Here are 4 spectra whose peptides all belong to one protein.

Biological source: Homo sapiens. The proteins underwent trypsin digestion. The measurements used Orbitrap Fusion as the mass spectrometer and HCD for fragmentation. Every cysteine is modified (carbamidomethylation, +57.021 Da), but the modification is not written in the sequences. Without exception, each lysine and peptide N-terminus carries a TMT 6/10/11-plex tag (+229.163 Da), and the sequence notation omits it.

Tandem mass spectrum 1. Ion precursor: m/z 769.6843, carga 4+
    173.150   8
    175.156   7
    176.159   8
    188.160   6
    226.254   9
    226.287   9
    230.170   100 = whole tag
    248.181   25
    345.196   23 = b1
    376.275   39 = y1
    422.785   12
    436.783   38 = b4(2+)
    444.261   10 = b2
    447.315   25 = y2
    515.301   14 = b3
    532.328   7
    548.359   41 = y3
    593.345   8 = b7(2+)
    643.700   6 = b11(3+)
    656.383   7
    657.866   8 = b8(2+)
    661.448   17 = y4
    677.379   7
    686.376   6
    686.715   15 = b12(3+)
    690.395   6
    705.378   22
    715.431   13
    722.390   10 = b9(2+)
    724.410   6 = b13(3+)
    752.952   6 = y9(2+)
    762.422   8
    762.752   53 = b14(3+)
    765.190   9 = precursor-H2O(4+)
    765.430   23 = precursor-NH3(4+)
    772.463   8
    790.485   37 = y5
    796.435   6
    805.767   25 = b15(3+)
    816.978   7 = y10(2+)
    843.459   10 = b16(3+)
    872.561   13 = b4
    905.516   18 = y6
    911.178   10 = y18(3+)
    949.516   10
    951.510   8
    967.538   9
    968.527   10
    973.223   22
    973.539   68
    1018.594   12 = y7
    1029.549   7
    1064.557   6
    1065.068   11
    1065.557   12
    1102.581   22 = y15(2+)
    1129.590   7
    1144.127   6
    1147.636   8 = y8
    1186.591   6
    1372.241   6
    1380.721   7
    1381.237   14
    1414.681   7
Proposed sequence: DVAKPSEEEQKELDEITAK, 99%

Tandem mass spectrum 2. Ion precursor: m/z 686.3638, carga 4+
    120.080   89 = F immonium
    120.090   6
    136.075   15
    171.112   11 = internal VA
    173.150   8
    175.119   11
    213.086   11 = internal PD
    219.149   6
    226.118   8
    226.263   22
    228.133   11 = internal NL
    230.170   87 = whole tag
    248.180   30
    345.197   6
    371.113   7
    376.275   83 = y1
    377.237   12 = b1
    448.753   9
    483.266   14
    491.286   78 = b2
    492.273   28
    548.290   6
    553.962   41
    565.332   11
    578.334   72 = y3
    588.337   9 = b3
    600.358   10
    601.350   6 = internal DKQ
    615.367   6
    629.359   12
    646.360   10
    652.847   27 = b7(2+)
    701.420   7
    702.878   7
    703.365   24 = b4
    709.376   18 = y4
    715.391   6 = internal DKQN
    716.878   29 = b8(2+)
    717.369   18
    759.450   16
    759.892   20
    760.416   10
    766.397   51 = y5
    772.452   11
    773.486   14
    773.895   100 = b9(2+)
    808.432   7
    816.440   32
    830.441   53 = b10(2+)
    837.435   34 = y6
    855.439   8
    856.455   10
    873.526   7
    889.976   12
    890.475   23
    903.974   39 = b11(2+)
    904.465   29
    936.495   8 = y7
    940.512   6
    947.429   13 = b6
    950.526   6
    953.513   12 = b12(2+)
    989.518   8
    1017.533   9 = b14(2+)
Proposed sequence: FNPDEDKQNLFVAGMSDK, 99%

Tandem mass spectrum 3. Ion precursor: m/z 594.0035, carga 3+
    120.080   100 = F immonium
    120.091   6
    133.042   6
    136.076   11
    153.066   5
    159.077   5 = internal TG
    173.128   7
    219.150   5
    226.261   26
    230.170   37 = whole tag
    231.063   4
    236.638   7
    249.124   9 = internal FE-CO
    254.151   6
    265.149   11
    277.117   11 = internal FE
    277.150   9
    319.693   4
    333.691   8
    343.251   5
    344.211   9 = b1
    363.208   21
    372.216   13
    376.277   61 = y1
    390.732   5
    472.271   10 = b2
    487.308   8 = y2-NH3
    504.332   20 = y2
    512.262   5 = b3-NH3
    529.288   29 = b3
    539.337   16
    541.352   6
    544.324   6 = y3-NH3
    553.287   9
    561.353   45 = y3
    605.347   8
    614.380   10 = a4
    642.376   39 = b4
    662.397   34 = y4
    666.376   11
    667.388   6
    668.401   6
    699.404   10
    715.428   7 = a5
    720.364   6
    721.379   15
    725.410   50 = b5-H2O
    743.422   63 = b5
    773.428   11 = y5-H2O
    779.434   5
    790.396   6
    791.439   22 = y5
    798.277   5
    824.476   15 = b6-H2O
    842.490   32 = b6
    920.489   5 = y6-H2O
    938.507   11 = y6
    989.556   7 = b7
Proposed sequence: NQGLTVFETGQK, 99%

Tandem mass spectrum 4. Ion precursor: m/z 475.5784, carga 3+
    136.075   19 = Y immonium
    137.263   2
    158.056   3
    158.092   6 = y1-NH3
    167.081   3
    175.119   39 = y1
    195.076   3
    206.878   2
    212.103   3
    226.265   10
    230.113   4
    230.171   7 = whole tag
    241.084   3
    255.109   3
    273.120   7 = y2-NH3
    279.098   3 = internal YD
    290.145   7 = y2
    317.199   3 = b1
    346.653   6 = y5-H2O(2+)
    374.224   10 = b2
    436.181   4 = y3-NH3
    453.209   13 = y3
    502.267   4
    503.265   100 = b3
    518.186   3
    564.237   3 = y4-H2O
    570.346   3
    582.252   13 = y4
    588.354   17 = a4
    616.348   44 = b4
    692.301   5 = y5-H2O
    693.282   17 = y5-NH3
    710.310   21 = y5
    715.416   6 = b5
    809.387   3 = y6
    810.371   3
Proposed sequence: SGEIVQEYDR, 99%

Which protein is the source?
Pre-mRNA-processing factor 17 (CDC40, O60508).

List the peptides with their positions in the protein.
NQGLTVFETGQK (162-173), DVAKPSEEEQKELDEITAK (204-222), FNPDEDKQNLFVAGMSDK (381-398), SGEIVQEYDR (407-416).

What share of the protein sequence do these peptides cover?
59/579 residues (10%).